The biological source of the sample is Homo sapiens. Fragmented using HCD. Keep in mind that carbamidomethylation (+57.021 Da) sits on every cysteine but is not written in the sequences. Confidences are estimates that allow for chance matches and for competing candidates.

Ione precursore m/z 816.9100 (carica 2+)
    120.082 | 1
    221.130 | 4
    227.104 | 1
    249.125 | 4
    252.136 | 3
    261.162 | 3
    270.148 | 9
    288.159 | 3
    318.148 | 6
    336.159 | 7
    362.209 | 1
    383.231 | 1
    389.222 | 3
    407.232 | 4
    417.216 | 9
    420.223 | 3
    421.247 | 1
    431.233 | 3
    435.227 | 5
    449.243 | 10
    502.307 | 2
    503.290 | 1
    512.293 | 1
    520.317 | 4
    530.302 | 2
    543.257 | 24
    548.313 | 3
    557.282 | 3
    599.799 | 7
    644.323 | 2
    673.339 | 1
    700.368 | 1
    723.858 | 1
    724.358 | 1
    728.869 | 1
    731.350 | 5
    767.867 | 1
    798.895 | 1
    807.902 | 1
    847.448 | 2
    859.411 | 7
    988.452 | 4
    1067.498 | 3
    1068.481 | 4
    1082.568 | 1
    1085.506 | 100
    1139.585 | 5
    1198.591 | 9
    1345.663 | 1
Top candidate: VSTFLPEQSSHGTSR
Probability correct: 99%
Mods: none; Monoisotopic mass: 1631.7903 Da; Intensity explained: 90%; Measured neutral mass: 1631.805 Da
Peak labels:
| m/z | ion |
|---|---|
| 1085.506 | y_10 |
| 543.257 | y_10++ |
| 449.243 | internal-STFL |
| 1198.591 | y_11 |
| 270.148 | b_3-H2O |
| 417.216 | b_4-H2O |
| 599.799 | y_11++ |
| 336.159 | internal-STF |
| 859.411 | y_8 |
| 318.148 | internal-STF-H2O |
| 435.227 | b_4 |
| 731.350 | y_7 |
| 988.452 | y_9 |
| 1068.481 | y_10-NH3 |
| 249.125 | internal-TF |
| 221.130 | internal-TF-CO |
| 407.232 | a_4 |
| 520.317 | a_5 |
| 261.162 | internal-FL |
| 420.223 | y_4 |
| 1067.498 | y_10-H2O |
| 557.282 | y_5 |
| 548.313 | b_5 |
| 288.159 | b_3 |
| 530.302 | b_5-H2O |
| 644.323 | y_6 |
| 724.358 | y_13++ iso1 |
| 362.209 | internal-TFL |
| 673.339 | y_12++ |
| 120.082 | imm. F |
| 723.858 | y_13++ |
| 1345.663 | y_12 |
| 807.902 | precursor-H2O++ |
| 227.104 | internal-PE |